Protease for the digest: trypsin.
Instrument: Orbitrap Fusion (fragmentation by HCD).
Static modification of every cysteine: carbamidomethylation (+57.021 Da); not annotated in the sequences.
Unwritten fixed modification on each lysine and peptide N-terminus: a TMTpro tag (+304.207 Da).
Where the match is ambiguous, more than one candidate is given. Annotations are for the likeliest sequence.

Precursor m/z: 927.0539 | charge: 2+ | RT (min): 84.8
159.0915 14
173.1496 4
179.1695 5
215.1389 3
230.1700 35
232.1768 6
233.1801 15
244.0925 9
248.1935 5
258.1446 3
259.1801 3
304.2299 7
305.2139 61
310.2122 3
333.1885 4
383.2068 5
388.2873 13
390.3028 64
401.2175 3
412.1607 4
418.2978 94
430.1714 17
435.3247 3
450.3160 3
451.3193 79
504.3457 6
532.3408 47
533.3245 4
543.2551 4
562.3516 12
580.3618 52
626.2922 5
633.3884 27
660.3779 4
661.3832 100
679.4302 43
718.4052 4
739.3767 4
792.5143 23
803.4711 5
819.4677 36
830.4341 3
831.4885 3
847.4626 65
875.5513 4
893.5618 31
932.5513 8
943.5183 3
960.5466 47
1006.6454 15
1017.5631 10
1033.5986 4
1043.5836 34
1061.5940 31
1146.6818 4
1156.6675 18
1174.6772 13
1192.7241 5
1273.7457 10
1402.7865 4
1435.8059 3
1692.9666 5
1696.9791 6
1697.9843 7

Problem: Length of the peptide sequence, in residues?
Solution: It contains 10 residues.

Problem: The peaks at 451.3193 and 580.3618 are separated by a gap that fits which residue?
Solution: Between the peaks lies a gap of 129.0425, matching glutamate (E), for which the residue mass is 129.0426.

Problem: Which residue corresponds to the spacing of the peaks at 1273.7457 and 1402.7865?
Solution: Delta = 129.0408; match: glutamate (E) (residue mass 129.0426).

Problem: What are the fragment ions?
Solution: y1+ +K 451.3193, y2+ +E 580.3618, y3+ +V 679.4302, y4+ +L 792.5143, y5+ +T 893.5618, y6+ +L 1006.6454, y7+ +W 1192.7241, y9+ +NE 1435.8059, y9++ 718.4052, b1+ +I 418.2978, b2+ +N 532.3408, b3+ +E 661.3832, b4+ +W 847.4626, b5+ +L 960.5466, b6+ +T 1061.5940, b7+ +L 1174.6772, b8+ +V 1273.7457, b9+ +E 1402.7865, y2-H2O+ 562.3516, y5-H2O+ 875.5513, b4-NH3+ 830.4341, b5-NH3+ 943.5183, b6-H2O+ 1043.5836, b7-H2O+ 1156.6675, a1+ 390.3028, a2+ 504.3457, a3+ 633.3884, a4+ 819.4677, a5+ 932.5513, a6+ 1033.5986, a7+ 1146.6818, int. LT 215.1389, int. NE 244.0925, int. WLT-H2O 383.2068, int. WLT 401.2175, int. NEW-H2O 412.1607, int. NEW 430.1714, int. NEWL 543.2551, immonium W 159.0915, intact tag 305.2139

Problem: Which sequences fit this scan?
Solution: INEWLTLVEK
Certainty: 0.99

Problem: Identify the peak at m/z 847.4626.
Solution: The annotation at m/z 847.4626 is b4+, which stands for the first 4 residues (INEW), charge 1+.

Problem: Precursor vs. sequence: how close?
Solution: The error is -1.2 ppm relative to the theoretical m/z of 927.0550.

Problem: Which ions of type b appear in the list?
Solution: b1, b2, b3, b4, b5, b6, b7, b8 and b9.